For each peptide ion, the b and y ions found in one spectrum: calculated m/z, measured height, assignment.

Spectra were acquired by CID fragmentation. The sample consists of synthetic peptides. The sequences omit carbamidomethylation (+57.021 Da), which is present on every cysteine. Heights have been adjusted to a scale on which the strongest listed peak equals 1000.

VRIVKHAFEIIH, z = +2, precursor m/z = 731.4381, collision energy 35
[256.177, 6] b(2)+ / [269.161, 56] y(2)+ / [365.200, 1] y(6)++
[367.245, 5] b(6)++ / [369.261, 19] b(3)+ / [382.245, 19] y(3)+
[468.329, 62] b(4)+ / [476.298, 2] b(8)++ / [511.287, 32] y(4)+
[540.819, 25] b(9)++ / [547.311, 33] y(9)++ / [596.424, 126] b(5)+
[597.361, 407] b(10)++ / [603.853, 14] y(10)++ / [653.903, 1000] b(11)++
[658.356, 39] y(5)+ / [681.904, 19] y(11)++ / [733.483, 2] b(6)+
[804.520, 39] b(7)+ / [866.452, 76] y(7)+ / [951.589, 44] b(8)+
[994.547, 24] y(8)+ / [1080.631, 93] b(9)+ / [1093.615, 6] y(9)+
[1193.715, 164] b(10)+ / [1206.699, 27] y(10)+ / [1306.799, 421] b(11)+

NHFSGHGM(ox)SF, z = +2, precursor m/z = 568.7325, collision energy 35
[166.086, 14] y(1)+ / [252.109, 708] b(2)+ / [253.118, 183] y(2)+
[272.119, 2] b(5)++ / [340.649, 39] b(6)++ / [369.159, 167] b(7)++
[369.647, 167] y(7)++ / [399.178, 334] b(3)+ / [400.154, 122] y(3)+
[442.677, 863] b(8)++ / [443.182, 863] y(8)++ / [457.175, 83] y(4)+
[486.193, 981] b(9)++ / [486.210, 981] b(4)+ / [511.711, 388] y(9)++
[594.234, 76] y(5)+ / [651.255, 148] y(6)+ / [680.290, 329] b(6)+
[737.311, 94] b(7)+ / [738.288, 460] y(7)+ / [884.347, 93] b(8)+
[885.356, 1000] y(8)+ / [971.379, 10] b(9)+ / [1022.415, 3] y(9)+

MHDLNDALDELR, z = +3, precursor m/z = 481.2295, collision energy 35
[175.119, 14] y(1)+ / [192.570, 1] b(3)++ / [209.126, 1] y(3)++
[249.112, 7] b(4)++ / [266.640, 27] y(4)++ / [269.107, 5] b(2)+
[288.203, 60] y(2)+ / [306.134, 10] b(5)++ / [323.182, 229] y(5)++
[358.701, 47] y(6)++ / [363.647, 63] b(6)++ / [384.134, 8] b(3)+
[399.166, 768] b(7)++ / [416.214, 26] y(7)++ / [417.246, 125] y(3)+
[455.708, 679] b(8)++ / [497.218, 7] b(4)+ / [513.221, 172] b(9)++
[529.777, 5] y(9)++ / [532.273, 1000] y(4)+ / [577.743, 50] b(10)++
[587.291, 13] y(10)++ / [611.261, 24] b(5)+ / [634.285, 44] b(11)++
[645.357, 664] y(5)+ / [655.820, 5] y(11)++ / [716.394, 18] y(6)+
[726.288, 81] b(6)+ / [797.325, 306] b(7)+ / [831.421, 6] y(7)+
[910.409, 12] b(8)+ / [945.464, 1] y(8)+ / [1025.436, 1] b(9)+
[1154.478, 1] b(10)+

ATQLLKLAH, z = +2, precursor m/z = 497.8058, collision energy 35
[156.077, 573] y(1)+ / [173.092, 66] b(2)+ / [227.114, 186] y(2)+
[234.650, 1] y(4)++ / [291.192, 8] y(5)++ / [301.151, 244] b(3)+
[328.211, 7] b(6)++ / [340.198, 289] y(3)+ / [347.734, 18] y(6)++
[384.753, 15] b(7)++ / [411.763, 807] y(7)++ / [414.235, 324] b(4)+
[420.271, 28] b(8)++ / [462.287, 528] y(8)++ / [468.293, 802] y(4)+
[527.319, 277] b(5)+ / [581.377, 1000] y(5)+ / [655.414, 41] b(6)+
[694.461, 780] y(6)+ / [768.498, 191] b(7)+ / [822.520, 268] y(7)+
[839.535, 859] b(8)+ / [923.567, 4] y(8)+

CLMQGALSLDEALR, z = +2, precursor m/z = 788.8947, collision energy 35
[274.122, 151] b(2)+ / [288.203, 36] y(2)+ / [359.240, 67] y(3)+
[402.217, 19] y(7)++ / [405.162, 304] b(3)+ / [488.283, 151] y(4)+
[494.277, 3] y(9)++ / [533.221, 177] b(4)+ / [586.817, 29] y(11)++
[590.242, 47] b(5)+ / [603.310, 330] y(5)+ / [652.337, 192] y(12)++
[661.280, 193] b(6)+ / [708.879, 20] y(13)++ / [716.394, 263] y(6)+
[774.364, 358] b(7)+ / [803.426, 1000] y(7)+ / [861.396, 109] b(8)+
[916.510, 590] y(8)+ / [974.480, 88] b(9)+ / [987.547, 202] y(9)+
[1044.568, 857] y(10)+ / [1089.507, 93] b(10)+ / [1172.627, 448] y(11)+
[1218.549, 55] b(11)+ / [1289.586, 53] b(12)+ / [1303.667, 281] y(12)+
[1402.671, 80] b(13)+ / [1416.752, 1] y(13)+